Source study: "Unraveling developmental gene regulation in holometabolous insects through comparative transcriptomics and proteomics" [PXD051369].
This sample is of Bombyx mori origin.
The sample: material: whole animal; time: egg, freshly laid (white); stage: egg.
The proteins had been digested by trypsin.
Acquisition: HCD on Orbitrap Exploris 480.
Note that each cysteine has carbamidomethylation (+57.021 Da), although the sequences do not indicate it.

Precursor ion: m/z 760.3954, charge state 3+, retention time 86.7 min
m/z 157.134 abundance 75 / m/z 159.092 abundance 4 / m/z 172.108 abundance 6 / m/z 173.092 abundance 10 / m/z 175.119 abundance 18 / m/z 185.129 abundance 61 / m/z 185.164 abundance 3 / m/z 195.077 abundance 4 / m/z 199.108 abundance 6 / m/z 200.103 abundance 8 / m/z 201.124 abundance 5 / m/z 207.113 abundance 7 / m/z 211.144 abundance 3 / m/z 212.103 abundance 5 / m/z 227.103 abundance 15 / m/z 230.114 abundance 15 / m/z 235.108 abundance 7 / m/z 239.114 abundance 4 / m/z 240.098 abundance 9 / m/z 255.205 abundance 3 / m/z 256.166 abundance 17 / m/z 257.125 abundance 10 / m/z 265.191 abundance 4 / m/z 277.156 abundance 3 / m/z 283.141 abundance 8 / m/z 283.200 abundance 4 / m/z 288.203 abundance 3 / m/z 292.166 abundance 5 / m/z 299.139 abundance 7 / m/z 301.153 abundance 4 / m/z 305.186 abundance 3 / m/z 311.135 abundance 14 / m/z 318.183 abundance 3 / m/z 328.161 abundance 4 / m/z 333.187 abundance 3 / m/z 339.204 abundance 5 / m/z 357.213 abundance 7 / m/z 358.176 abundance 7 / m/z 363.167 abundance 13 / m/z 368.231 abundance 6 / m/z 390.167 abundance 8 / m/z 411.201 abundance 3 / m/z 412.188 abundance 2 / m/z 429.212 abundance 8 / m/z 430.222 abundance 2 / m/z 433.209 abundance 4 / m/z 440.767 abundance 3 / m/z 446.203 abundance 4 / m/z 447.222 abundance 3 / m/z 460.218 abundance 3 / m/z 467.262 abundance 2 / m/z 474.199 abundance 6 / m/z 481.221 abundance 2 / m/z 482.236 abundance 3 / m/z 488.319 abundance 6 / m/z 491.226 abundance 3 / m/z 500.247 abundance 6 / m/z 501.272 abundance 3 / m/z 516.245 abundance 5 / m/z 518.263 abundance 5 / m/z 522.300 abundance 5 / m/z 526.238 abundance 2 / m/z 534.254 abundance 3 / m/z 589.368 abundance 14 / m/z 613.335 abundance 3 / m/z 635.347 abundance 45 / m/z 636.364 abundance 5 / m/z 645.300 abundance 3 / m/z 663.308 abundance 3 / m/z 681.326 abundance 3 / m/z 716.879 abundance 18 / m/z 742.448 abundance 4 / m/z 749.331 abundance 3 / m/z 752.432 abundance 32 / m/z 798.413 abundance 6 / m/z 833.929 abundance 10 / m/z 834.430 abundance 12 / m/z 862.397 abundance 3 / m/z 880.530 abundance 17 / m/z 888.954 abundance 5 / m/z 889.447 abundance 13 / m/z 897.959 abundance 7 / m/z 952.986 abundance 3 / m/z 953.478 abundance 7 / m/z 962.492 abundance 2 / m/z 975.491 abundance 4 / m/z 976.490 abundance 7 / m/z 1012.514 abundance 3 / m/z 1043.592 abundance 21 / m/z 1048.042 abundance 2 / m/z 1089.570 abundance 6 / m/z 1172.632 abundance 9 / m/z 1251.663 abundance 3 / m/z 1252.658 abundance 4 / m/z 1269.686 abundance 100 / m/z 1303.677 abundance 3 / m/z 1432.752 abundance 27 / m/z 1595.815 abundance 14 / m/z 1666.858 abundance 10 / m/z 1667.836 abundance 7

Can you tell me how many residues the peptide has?
Number of residues: 19.

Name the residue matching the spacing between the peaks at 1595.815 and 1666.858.
The residue matching the gap of 71.043 is alanine (A), residue mass 71.037.

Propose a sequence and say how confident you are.
ALATQQAYYPEYKYTSILR
Match confidence: 99%

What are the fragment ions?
[(157.134, "a2"), (172.108, "int. QA-CO"), (173.092, "int. AT"), (175.119, "y1"), (185.129, "b2"), (199.108, "int. PE-CO"), (200.103, "int. QA"), (201.124, "int. SI"), (207.113, "int. AY-CO"), (212.103, "int. TQ-H2O"), (227.103, "int. PE"), (230.114, "int. TQ"), (235.108, "int. AY"), (256.166, "b3"), (257.125, "int. QQ"), (283.141, "int. ATQ-H2O"), (288.203, "y2"), (292.166, "int. YK"), (301.153, "int. ATQ"), (328.161, "int. QQA"), (339.204, "b4-H2O"), (357.213, "b4"), (358.176, "int. TQQ"), (363.167, "int. QAY"), (390.167, "int. YPE"), (429.212, "int. ATQQ"), (440.767, "y7^2"), (467.262, "b5-H2O"), (488.319, "y4"), (491.226, "int. QQAY"), (518.263, "int. PEYK"), (522.300, "y8^2"), (589.368, "y5"), (613.335, "b6"), (635.347, "y10^2"), (681.326, "int. PEYKY"), (716.879, "y11^2"), (752.432, "y6"), (798.413, "y12^2"), (833.929, "y13^2"), (834.430, "y13^2 M+1"), (880.530, "y7"), (888.954, "y14-H2O^2"), (889.447, "y14-NH3^2"), (897.959, "y14^2"), (952.986, "y15-H2O^2"), (953.478, "y15-NH3^2"), (1012.514, "y16^2"), (1043.592, "y8"), (1172.632, "y9"), (1252.658, "y10-NH3"), (1269.686, "y10"), (1432.752, "y11"), (1595.815, "y12"), (1666.858, "y13")]